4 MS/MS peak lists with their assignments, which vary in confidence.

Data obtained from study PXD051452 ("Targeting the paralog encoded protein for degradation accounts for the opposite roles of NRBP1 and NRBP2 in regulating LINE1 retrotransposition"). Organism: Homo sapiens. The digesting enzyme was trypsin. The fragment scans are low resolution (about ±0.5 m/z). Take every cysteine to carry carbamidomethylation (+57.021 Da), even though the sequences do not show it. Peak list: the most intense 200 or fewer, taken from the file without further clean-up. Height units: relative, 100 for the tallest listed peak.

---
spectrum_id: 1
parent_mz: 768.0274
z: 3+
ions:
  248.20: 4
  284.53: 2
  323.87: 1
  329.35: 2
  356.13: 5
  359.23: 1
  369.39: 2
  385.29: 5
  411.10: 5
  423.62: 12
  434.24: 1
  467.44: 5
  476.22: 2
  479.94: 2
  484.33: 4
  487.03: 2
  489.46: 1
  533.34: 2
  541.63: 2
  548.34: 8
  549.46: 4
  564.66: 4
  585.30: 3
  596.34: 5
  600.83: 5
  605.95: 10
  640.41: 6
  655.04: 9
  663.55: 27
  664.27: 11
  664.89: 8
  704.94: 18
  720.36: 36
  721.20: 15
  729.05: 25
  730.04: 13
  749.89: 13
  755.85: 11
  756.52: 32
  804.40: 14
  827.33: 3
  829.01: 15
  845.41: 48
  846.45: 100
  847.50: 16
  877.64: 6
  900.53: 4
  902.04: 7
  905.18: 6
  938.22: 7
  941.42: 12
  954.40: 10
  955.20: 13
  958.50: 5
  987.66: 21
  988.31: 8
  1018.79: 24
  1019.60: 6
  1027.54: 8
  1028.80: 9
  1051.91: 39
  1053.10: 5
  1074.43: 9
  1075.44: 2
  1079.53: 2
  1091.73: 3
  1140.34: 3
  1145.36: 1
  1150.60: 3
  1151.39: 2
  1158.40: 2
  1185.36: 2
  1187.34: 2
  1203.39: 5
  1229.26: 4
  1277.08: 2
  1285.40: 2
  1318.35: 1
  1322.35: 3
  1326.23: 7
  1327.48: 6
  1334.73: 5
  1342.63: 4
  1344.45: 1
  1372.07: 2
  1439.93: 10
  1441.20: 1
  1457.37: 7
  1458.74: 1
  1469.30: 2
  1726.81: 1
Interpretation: QAEVANQETKEDLPAEN[Deamidated]GETK
Estimated probability: 80%
Also possible: QAEVANQ[Deamidated]ETKEDLPAENGETK [5%]; QAEVAN[Deamidated]QETKEDLPAENGETK [5%]
Same sequence; the site is what is uncertain.
Peak assignments (top candidate): 248.20 = y2, 411.10 = b4-NH3, 423.62 = y8++, 434.24 = y4, 585.30 = a6, 605.95 = b11-H2O++, 663.55 = b12-H2O++, 729.05 = b13++, 845.41 = y15++, 846.45 = y8, 847.50 = y8 isotope, 877.64 = b16++, 938.22 = y17++, 941.42 = y9-H2O, 954.40 = b9-NH3 or b18-H2O++, 987.66 = y18++, 1051.91 = y19++, 1074.43 = y10, 1075.44 = y10 isotope, 1203.39 = y11

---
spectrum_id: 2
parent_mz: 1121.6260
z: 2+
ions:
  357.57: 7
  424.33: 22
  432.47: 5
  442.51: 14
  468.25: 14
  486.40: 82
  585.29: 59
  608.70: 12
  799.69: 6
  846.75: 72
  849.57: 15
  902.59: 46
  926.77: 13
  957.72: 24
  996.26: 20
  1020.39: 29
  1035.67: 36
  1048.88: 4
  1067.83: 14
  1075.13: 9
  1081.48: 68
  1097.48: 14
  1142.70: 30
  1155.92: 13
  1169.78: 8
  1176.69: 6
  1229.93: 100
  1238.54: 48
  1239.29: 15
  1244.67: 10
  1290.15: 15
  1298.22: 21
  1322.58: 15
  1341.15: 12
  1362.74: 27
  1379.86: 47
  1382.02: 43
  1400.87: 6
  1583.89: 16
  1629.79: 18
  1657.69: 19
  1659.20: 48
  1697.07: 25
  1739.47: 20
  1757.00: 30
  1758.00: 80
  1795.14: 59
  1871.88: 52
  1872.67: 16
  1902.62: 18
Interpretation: ATTAALLLE[Methyl]AQAATGFLVDPVR
Estimated probability: 35%
Also possible: none
Peak assignments: 468.25 = y4-H2O, 486.40 = y4, 585.29 = y5, 902.59 = y8, 1035.67 = y20++, 1097.48 = b11, 1322.58 = b14-H2O, 1379.86 = b15-H2O, 1583.89 = y15-NH3, 1657.69 = b17, 1757.00 = b18, 1871.88 = b19

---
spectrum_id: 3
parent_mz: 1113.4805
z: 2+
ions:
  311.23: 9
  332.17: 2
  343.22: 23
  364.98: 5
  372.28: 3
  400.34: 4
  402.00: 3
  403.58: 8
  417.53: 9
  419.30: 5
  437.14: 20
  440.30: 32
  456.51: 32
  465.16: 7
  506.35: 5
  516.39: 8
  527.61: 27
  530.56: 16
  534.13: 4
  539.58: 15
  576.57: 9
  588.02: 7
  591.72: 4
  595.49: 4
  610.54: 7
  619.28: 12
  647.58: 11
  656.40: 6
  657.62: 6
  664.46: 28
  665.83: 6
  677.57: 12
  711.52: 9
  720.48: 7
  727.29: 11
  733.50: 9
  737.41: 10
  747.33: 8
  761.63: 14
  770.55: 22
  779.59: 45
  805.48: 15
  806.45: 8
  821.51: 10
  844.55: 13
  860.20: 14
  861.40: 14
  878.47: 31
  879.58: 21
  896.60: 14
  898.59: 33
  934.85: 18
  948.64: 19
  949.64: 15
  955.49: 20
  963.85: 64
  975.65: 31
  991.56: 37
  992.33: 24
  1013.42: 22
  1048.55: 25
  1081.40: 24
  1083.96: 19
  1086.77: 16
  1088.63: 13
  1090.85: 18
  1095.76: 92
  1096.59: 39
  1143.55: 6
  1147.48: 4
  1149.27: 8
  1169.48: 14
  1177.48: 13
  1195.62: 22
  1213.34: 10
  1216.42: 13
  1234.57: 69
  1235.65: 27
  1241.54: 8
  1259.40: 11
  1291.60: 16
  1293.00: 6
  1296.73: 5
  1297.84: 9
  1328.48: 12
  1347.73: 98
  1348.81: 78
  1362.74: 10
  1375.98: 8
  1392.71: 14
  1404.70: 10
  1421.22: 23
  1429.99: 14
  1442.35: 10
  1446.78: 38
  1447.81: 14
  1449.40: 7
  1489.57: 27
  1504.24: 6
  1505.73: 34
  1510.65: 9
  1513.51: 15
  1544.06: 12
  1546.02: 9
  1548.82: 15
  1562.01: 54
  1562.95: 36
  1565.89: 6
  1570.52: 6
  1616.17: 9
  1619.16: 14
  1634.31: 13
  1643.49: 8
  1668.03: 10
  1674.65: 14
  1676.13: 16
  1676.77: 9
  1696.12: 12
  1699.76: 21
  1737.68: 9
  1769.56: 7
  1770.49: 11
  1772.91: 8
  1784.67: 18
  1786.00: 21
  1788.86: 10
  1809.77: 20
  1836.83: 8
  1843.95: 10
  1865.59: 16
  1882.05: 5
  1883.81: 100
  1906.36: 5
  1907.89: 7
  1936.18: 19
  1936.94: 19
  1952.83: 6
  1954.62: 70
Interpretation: M[Oxidation]DTDLETM[Dioxidation]DLDQGGEALAPR
Estimated probability: 90%
Also possible: none
Peak assignments: 343.22 = y3, 456.51 = y4, 527.61 = y5, 656.40 = y6, 770.55 = y8, 898.59 = y9, 1013.42 = y10, 1195.62 = b10-H2O, 1213.34 = b10, 1241.54 = y12, 1328.48 = b11, 1404.70 = y13, 1505.73 = y14, 1513.51 = b13, 1570.52 = b14, 1699.76 = b15, 1883.81 = b17, 1954.62 = b18

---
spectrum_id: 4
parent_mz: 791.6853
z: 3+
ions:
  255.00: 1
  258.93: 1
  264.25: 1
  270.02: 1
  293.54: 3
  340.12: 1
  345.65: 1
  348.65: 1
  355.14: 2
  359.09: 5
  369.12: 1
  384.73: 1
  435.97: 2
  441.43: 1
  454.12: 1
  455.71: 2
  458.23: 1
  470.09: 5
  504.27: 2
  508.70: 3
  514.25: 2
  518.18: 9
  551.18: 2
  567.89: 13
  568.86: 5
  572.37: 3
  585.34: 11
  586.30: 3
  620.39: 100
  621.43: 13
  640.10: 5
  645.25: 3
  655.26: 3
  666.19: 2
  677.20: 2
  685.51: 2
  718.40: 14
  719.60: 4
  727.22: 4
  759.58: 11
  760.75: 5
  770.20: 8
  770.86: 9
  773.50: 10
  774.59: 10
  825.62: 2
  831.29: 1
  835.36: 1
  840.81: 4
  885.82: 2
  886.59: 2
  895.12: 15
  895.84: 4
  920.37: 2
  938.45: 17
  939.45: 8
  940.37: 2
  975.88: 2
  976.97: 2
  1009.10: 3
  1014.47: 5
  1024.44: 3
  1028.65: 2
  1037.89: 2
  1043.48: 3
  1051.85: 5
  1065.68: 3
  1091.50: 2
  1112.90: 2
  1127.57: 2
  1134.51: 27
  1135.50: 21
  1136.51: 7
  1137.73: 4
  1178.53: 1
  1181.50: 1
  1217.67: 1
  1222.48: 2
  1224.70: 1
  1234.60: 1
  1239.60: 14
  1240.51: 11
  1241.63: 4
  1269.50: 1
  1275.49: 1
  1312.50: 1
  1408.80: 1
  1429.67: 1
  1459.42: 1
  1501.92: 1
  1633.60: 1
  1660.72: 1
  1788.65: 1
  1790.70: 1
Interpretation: RM[Oxidation]EDEGGFPVPQEN[Deamidated]GQPESPR
Estimated probability: 95%
Also possible: none
Peak assignments: 359.09 = y3, 518.18 = b9++, 567.89 = b10++, 585.34 = y5, 586.30 = y5 isotope, 620.39 = y11++, 677.20 = b5, 718.40 = y13++, 773.50 = b7-H2O, 895.12 = b16++, 920.37 = b8-H2O, 938.45 = b8, 939.45 = b8 isotope, 1014.47 = y9, 1134.51 = b10, 1135.50 = b10 isotope, 1239.60 = y11, 1240.51 = y11 isotope